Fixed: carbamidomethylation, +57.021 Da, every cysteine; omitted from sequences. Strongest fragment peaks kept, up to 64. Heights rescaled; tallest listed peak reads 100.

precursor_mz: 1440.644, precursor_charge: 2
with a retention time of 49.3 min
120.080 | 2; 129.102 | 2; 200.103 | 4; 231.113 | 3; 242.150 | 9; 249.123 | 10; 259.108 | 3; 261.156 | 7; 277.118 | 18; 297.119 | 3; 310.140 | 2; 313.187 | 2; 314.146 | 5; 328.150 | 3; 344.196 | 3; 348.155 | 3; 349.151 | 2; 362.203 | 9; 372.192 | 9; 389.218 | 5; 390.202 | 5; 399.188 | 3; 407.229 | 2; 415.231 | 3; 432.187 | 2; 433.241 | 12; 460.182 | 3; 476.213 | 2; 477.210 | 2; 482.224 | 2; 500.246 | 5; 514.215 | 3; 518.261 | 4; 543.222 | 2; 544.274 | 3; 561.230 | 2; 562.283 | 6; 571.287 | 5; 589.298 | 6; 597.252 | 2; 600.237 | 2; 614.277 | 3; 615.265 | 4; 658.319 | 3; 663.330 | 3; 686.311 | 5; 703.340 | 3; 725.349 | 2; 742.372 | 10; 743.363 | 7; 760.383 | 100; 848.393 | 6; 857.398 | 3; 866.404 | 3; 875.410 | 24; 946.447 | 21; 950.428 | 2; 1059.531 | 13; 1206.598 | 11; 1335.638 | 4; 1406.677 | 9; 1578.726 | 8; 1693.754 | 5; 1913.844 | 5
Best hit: EFIQANYTGYDGDAEFLADPTEATNK (very high, 99%)
Mods: none
Elemental formula: C127H182N30O47
Monoisotopic mass: 2879.2774 Da
Intensity explained: 91%
Bond coverage: 21 of 25
Residues whose order the peaks leave open: E1-F2, G9-Y10, G12-D13, N25-K26
Fragment matches: y2 (261.16), y3 (362.20), y4 (433.24), y5 (562.28), y6 (663.33), y7 (760.38), y8 (875.41), y9 (946.45), y10 (1059.53), y11 (1206.60), y12 (1335.64), y13 (1406.68), y15 (1578.73), y16 (1693.75), y18 (1913.84), b2 (277.12), b3 (390.20), b4 (518.26), b5 (589.30), b6 (703.34), b7 (866.40), y1-H2O (129.10), y3-H2O (344.20), y4-H2O (415.23), y5-H2O (544.27), y7-H2O (742.37), y7-NH3 (743.36), y8-H2O (857.40), b2-H2O (259.11), b3-H2O (372.19), b4-H2O (500.25), b5-H2O (571.29), b6-NH3 (686.31), b7-H2O (848.39), b8-NH3 (950.43), a2 (249.12), QA internal (200.10), IQ internal (242.15), PTE-H2O internal (310.14), IQA internal (313.19), QAN internal (314.15), PTE internal (328.15), AEF internal (348.16), ANY internal (349.15), FIQ internal (389.22), PTEA internal (399.19), QANY internal (477.21), PTEATN internal (614.28), F immonium (120.08)

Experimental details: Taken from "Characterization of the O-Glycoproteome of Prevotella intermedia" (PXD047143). Derived from Prevotella intermedia ATCC 25611 = DSM 20706. Experimental condition: strain: ATCC 25611. The proteins underwent trypsin digestion. Mass spectrometer used: Orbitrap Fusion Lumos.